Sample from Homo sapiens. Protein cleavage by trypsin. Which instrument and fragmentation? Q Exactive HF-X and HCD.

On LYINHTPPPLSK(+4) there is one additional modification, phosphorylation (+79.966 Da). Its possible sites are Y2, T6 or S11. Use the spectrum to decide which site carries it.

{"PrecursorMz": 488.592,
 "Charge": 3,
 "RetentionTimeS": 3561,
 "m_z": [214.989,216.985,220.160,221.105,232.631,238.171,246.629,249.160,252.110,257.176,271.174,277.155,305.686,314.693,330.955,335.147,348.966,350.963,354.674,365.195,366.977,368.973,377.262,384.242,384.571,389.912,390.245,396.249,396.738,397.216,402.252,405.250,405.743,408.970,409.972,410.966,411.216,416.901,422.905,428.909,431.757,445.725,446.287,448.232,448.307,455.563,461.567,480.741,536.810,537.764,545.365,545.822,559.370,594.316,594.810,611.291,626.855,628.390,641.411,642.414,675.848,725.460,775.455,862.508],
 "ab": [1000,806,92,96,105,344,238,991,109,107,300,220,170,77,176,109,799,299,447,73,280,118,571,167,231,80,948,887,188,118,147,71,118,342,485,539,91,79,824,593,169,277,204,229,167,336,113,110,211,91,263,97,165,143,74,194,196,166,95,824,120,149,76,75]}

The peptide is LYINHT(ph)PPPLSK(+4), with the modification on T6. T6 fits b2 at 277.155, b3 at 390.245 and y10^2+ at 594.316; the alternative, Y2, fails to. y2 at 238.171, y5 at 545.365 and y6 at 642.414: consistent with T6, not with S11.

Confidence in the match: 99%
Fragment ions:
y2	238.171
y4	448.307
y5	545.365
y6	642.414
y8^2+	480.741
y9^2+	537.764
y10^2+	594.316
y11^2+	675.848
b2	277.155
b3	390.245
y2-18	220.160
y7-98	725.460
y8-98	862.508
y8-98^2+	431.757
y11-98^2+	626.855
b7-98^2+	411.216
a2	249.160
int. INH	365.195
int. PPPL	405.250